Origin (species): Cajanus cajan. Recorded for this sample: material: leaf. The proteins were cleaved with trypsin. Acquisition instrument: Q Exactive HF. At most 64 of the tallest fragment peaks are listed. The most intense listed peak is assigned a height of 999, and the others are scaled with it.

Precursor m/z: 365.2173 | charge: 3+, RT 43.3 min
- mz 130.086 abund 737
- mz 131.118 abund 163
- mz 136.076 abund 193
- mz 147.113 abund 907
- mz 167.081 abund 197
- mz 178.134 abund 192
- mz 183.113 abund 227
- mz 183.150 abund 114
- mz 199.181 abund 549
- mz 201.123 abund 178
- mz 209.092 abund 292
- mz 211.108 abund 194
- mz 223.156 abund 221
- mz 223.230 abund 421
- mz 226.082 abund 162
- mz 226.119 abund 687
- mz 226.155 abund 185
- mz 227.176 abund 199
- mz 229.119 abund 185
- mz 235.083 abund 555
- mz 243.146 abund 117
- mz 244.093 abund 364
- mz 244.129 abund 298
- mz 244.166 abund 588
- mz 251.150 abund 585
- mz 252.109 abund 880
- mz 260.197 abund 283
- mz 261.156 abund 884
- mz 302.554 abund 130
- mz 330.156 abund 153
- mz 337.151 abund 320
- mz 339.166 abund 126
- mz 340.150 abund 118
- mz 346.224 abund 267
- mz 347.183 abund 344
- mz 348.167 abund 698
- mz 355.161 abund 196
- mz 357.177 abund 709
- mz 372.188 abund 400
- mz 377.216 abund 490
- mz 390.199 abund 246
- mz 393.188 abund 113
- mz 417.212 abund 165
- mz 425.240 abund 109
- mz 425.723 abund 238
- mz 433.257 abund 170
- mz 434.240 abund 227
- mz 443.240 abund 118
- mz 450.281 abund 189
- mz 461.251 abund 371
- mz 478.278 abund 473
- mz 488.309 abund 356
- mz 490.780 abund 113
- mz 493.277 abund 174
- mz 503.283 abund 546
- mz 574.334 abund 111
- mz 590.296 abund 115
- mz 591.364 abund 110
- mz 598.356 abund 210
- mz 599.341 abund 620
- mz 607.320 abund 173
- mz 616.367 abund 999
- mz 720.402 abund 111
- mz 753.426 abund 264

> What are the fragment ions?
y1+ 147.113, y2+ 261.156, y3+ 390.199, y4+ 503.283, y5+ 616.367, y6+ 753.426, y6++ 377.216, y7++ 434.240, y8++ 490.780, b2+ 227.176, b4+ 478.278, b5+ 591.364, y1-NH3+ 130.086, y2-H2O+ 243.146, y2-NH3+ 244.129, y3-H2O+ 372.188, y5-H2O+ 598.356, y5-NH3+ 599.341, y7-NH3++ 425.723, b4-NH3+ 461.251, b5-NH3+ 574.334, a2+ 199.181, a4+ 450.281, int. HL-CO 223.156, int. EN-H2O 226.082, int. EN 244.093, int. HL 251.150, int. NH 252.109, int. IEN-H2O 339.166, int. IEN 357.177, int. HLIE 493.277

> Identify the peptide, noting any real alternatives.
ILNHLIENK 0.99

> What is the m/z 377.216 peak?
The ion at m/z 377.216 is y6++, corresponding to the last 6 residues (HLIENK), charge 2+.

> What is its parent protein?
UTP--glucose-1-phosphate uridylyltransferase (KK1_029960, A0A151S0L7), residues 232 to 240.

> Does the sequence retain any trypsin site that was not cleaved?
Missed sites: 0.

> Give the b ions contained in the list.
b2, b4 and b5.